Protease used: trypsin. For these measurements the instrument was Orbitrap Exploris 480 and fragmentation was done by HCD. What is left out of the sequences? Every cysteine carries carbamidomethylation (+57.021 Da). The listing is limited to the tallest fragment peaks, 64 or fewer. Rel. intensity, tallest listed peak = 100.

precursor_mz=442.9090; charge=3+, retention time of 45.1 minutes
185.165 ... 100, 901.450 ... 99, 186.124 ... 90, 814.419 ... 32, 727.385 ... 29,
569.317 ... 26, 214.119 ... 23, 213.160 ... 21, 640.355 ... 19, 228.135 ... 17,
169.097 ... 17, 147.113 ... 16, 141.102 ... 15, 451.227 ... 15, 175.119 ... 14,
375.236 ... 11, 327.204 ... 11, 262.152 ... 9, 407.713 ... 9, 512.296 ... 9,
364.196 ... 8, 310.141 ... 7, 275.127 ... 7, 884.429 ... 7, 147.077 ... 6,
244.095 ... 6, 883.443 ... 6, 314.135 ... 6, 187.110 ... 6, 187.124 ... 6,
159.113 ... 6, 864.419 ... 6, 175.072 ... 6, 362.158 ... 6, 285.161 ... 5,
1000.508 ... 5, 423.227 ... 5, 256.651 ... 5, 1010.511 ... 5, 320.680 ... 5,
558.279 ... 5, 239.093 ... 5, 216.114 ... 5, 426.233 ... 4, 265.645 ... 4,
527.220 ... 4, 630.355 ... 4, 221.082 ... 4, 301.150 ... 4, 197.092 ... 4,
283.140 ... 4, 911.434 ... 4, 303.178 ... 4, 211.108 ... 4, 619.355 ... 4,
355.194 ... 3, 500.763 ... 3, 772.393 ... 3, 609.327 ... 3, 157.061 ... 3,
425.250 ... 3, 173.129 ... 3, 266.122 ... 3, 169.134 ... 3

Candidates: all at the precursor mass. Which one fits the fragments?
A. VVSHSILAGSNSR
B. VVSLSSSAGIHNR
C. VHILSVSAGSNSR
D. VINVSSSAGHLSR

D. For the b and y ions, the match counts are 3 for A, 1 for B, 3 for C and 18 for D.

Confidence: 99%
Interpreted peaks:
147.08	int(SS-CO)
157.06	int(SS-H2O)
159.11	int(VS-CO)
169.10	int(VS-H2O)
175.07	int(SS)
175.12	y1
185.17	a2
186.12	int(NV-CO)
187.11	int(VS)
213.16	b2
214.12	int(NV)
228.14	int(IN)
256.65	y4(2+)
262.15	y2
283.14	int(NVS-H2O)
285.16	y5(2+)
301.15	int(NVS)
320.68	y6(2+)
327.20	b3
355.19	y7-H2O(2+)
364.20	y7(2+)
375.24	y3
407.71	y8(2+)
451.23	y9(2+)
500.76	y10(2+)
512.30	y4
569.32	y5
640.36	y6
727.39	y7
814.42	y8
883.44	y9-H2O
884.43	y9-NH3
901.45	y9